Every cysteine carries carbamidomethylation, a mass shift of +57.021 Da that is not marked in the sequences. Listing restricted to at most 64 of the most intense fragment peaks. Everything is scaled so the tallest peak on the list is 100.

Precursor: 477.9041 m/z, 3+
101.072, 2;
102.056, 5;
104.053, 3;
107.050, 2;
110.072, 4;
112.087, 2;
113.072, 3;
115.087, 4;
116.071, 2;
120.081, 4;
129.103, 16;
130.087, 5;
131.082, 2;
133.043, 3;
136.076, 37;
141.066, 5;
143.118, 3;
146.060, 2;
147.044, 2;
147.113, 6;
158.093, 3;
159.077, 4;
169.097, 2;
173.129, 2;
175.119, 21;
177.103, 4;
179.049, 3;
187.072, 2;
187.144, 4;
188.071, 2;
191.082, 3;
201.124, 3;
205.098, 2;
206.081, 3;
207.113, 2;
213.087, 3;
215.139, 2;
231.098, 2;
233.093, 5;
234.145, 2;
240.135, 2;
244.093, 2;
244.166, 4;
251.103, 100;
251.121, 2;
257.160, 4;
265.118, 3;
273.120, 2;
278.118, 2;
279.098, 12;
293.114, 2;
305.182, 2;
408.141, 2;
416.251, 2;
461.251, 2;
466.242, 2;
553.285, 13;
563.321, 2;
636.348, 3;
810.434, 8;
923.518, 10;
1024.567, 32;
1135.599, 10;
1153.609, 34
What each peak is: Imm-E at 102.056, Imm-H at 110.072, Imm-R-NH3 at 112.087, Imm-Y at 136.076, y1-NH3+ at 158.093, y1+ at 175.119, int(TL-CO) at 187.144, int(ET-H2O) at 213.087, int(TL) at 215.139, int(ET) at 231.098, a2+ at 251.103, int(YE-CO) at 265.118, b2+ at 279.098, int(YE) at 293.114, b3+ at 408.141, y5+ at 553.285, y7+ at 810.434, y8+ at 923.518, y9+ at 1024.567, y10-H2O+ at 1135.599, y10+ at 1153.609
Putative IDs: {"DYETLTRPHSGR": "almost certain, 99%"}
PTMs: none
Molecular formula: C60H94N20O21
Monoisotopic mass: 1430.6902 Da
Error: +0.2 ppm
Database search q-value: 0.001
Protein: Small ribosomal subunit protein mS34 (Mrps34, Q9JIK9)
Residues: 37-48
Taxon: Mus musculus

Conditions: In terms of species, the sample is from Mus musculus. Digestion was done with trypsin. MS instrument: Q Exactive HF. Multiply charged fragments may be listed at their singly charged m/z, since the data were charge-deconvoluted.